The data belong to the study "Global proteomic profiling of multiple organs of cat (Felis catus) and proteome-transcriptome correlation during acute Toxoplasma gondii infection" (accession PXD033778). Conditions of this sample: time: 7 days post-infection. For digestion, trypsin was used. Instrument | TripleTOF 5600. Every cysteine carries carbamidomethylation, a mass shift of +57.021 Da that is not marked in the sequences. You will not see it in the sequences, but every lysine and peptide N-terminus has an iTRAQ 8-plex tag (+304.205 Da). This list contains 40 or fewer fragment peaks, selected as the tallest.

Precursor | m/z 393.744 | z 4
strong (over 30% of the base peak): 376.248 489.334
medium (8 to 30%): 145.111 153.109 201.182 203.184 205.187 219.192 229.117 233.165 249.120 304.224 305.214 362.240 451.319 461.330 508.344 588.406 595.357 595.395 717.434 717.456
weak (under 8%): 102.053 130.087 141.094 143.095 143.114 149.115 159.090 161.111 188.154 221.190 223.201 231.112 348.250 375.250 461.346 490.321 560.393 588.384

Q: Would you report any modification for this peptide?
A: None to report.

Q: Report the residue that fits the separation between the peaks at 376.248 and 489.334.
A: The two peaks differ by 113.086; this matches leucine or isoleucine (L/I), residue mass 113.084.

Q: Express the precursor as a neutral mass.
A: First m/z − 1.00728, then × 4: 1570.947 Da.

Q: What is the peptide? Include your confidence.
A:
  ALVEFLSGK - confident

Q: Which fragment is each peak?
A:
ion	m/z
b1	376.25
b2	489.33
y2	508.34
b3	588.41
b4	717.46
y1	451.32
intact tag	305.21
VE internal	229.12
a2	461.35
a1	348.25

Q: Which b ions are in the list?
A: b1, b2, b3 and b4.